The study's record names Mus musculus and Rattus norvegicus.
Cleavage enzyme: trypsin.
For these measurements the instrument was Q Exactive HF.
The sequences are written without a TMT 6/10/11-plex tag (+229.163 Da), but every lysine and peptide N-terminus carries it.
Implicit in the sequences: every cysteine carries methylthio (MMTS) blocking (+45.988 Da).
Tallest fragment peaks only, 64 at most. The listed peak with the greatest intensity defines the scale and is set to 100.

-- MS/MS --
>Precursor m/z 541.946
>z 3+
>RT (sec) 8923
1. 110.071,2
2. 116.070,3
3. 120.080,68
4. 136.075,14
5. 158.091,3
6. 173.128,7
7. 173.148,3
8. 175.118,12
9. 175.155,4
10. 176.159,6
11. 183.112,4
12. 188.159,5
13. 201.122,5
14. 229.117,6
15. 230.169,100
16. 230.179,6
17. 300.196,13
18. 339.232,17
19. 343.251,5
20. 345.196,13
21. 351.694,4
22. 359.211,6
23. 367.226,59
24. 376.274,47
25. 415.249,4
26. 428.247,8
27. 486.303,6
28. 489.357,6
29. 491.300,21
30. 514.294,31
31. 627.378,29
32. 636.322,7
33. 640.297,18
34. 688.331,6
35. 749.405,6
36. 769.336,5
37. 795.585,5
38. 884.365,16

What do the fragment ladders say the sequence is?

The neutral mass of the precursor (m/z 541.946, 3+) is 1622.816 Da.

y-ion series, C-terminus onward, starting at 19.018 (water plus a proton):
y1 376.274: +357.256 = K(+229.16)
y2 491.300: +115.026 = D
y3 640.297: +148.997 = C(+45.99)
y4 769.336: +129.039 = E
y5 884.365: +115.029 = D
From the last y ion to the intact peptide (MH+): 739.46 = an unread stretch

b ladder from the N-terminus, baseline proton = 1.007:
b1 367.226: +366.219 = H with the terminal +229.16
b2 514.294: +147.068 = F
b3 627.378: +113.084 = L/I

The complement of y 884.365 lies 113.09 from b 627.378: L/I

matched_peptide = HFILDECDK; calculated_mass = 1622.820 Da. The mass differences alone cannot distinguish L from I.

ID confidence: high, 99%
Interpreted peaks:
| m/z | ion |
|---|---|
| 110.071 | immonium H |
| 120.080 | immonium F |
| 201.122 | int LD-CO |
| 229.117 | int LD |
| 230.169 | cleaved tag |
| 339.232 | a1 |
| 367.226 | b1 |
| 376.274 | y1 |
| 428.247 | b5²⁺ |
| 486.303 | a2 |
| 491.300 | y2 |
| 514.294 | b2 |
| 627.378 | b3 |
| 640.297 | y3 |
| 769.336 | y4 |
| 884.365 | y5 |